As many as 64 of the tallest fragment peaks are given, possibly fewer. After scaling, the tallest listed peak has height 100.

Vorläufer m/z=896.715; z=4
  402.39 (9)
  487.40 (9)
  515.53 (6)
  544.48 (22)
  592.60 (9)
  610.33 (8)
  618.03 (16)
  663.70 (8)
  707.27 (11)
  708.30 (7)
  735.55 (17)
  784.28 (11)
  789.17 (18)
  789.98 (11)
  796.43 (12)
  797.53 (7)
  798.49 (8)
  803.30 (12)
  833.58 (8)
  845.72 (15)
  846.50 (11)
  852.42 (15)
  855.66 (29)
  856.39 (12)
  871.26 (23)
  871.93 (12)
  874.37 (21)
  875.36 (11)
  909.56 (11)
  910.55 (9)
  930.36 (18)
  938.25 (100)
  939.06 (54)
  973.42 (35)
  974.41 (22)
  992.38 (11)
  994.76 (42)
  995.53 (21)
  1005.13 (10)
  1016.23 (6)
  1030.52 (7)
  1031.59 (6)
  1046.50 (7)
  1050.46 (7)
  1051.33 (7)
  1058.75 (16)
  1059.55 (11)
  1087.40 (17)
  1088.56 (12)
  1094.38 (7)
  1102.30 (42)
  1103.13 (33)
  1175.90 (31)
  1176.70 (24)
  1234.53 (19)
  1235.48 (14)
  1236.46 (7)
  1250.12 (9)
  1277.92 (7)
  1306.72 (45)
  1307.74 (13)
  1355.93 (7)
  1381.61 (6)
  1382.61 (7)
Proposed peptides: {"(+229.16)-QDSNEAVGGFFSQIGQLYMVHHLWAYK(+229.16)": "99%"}
Mods: a TMT 6/10/11-plex tag on the N-terminus and a TMT 6/10/11-plex tag on K27; Monoisotopic mass: 3582.8124 Da; Matched intensity: 58%; Cleavages seen: 15 of 26; Protein: Glioblastoma amplified sequence (Nipsnap2, Q7TMG8); Position in protein: 209-235; Precursor neutral mass: 3582.831 Da; Order not fixed by the main ion series: Q1-E5, G15-L17, Y18-H21, A25-K27
Peak identities: 938.25: y13 2+, 1102.30: y16 2+, 994.76: y14 2+, 973.42: b7, 1175.90: y17 2+, 855.66: b14 2+, 871.26: y20 3+, 974.41: b7 iso1, 874.37: b6, 1234.53: b10, 789.17: y10 2+, 930.36: b23 3+, 1087.40: b9, 1058.75: y15 2+, 852.42: y19 3+, 1235.48: b10 iso1, 856.39: b6-H2O, 796.43: y4, 1088.56: b9 iso1, 803.30: b5, 875.36: b6 iso1, 992.38: b24 3+, 784.28: y17 3+, 909.56: y5, 663.70: y14 3+, 610.33: y3, 1277.92: y19 2+, 1046.50: y6, 1030.52: b8, 797.53: y4 iso1, 1355.93: y21 2+, 1381.61: b11, 1031.59: b8 iso1

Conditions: Biological source: Mus musculus. Peptides were produced with trypsin as the protease. The peptide ions were fragmented by CID; the mass spectrometer was LTQ Orbitrap Velos. Fragment masses are of low resolution, good to about 0.5 m/z.